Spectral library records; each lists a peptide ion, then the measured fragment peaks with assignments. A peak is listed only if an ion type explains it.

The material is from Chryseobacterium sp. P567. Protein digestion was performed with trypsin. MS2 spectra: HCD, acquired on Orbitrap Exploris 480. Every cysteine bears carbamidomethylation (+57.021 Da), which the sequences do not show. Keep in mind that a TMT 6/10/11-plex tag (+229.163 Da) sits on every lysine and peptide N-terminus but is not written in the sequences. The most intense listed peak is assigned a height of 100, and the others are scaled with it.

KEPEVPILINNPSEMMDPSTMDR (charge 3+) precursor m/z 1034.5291
157.097 2 int(PS-CO)
167.081 2 int(PS-H2O)
175.119 18 y1
183.149 8 int(PI-CO)
185.092 3 int(PS)
211.144 9 int(PI)
229.093 3 int(NN)
230.170 4 whole tag
296.124 3 int(PSE-H2O)
314.134 4 int(PSE)
324.228 9 int(PIL)
358.739 11 b2(2+)
445.174 3 int(PSEM)
471.786 34 b4(2+)
521.320 51 b5(2+)
569.847 38 b6(2+)
587.428 7 b1
626.389 75 b7(2+)
682.931 65 b8(2+)
688.308 4 y6-H2O
688.474 2 a2
689.294 4 y6-NH3
691.242 5 int(PSEMMD)
698.780 4 y12(2+)
706.318 100 y6
716.470 15 b2
739.473 13 b9(2+)
796.495 11 b10(2+)
821.344 8 y7
845.002 3 b11-NH3(2+)
853.515 6 b11(2+)
914.571 4 a4
942.565 18 b4
952.385 8 y8
1013.638 9 a5
1041.633 33 b5
1083.426 9 y9
1212.468 6 y10
1223.775 3 a7
1251.770 9 b7
1299.500 7 y11
1364.854 9 b8
1396.553 23 y12
1477.938 3 b9
1510.594 5 y13
1591.981 3 b10
1607.616 2 y14-NH3
1624.639 7 y14
1706.020 2 b11
1737.721 3 y15
Confidence: confident, 99%

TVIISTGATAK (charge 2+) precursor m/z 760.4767
230.170 76 whole tag
303.223 12 a1
331.218 59 b1
376.276 38 y1
402.291 20 a2
412.276 8 b2-H2O
430.286 85 b2
447.313 26 y2
515.375 15 a3
543.370 100 b3
548.360 27 y3
619.399 15 y4
628.460 7 a4
656.454 62 b4
676.420 32 y5
725.477 4 b5-H2O
743.486 24 b5
751.472 30 p-H2O(2+)
777.466 34 y6
826.523 10 b6-H2O
844.533 9 b6
846.486 5 y7-H2O
864.498 95 y7
883.543 4 b7-H2O
901.553 11 b7
972.593 18 b8
977.582 66 y8
1073.642 14 b9
1090.666 45 y9
1126.668 6 b10-H2O
1144.681 6 b10
1189.735 24 y10
Confidence: confident, 99%